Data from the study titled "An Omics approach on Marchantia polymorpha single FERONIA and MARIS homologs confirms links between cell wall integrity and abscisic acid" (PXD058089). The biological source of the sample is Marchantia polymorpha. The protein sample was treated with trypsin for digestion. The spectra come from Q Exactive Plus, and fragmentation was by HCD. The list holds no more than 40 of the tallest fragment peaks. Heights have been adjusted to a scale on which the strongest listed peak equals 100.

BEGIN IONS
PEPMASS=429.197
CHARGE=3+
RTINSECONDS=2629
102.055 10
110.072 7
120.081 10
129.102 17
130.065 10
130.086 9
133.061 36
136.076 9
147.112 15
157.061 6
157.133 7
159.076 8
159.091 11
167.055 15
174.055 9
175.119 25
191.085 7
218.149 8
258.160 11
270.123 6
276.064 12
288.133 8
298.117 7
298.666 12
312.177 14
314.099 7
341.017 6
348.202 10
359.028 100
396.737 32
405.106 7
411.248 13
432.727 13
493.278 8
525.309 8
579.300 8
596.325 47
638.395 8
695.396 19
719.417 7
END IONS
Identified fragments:
mz,ion
175.119,y1 +R
312.177,y2 +H
411.248,y3 +V
596.325,y5 +GQ
298.666,y5++
695.396,y6 +V
348.202,y6++
276.064,b2 +DC[Carbamidomethyl]
405.106,b3 +E
579.300,y5-NH3
432.727,y7-NH3++
102.055,imm(E)
110.072,imm(H)
159.091,imm(W)
Candidates, best first:
#1 DC[Carbamidomethyl]EWVGQVHR, 99%
Formula: C54H80N18O17S
Bond coverage: 7 of 9
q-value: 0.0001
Protein: Protein translocase subunit SecA (Mp_5g09750, A0AAF6BGP6)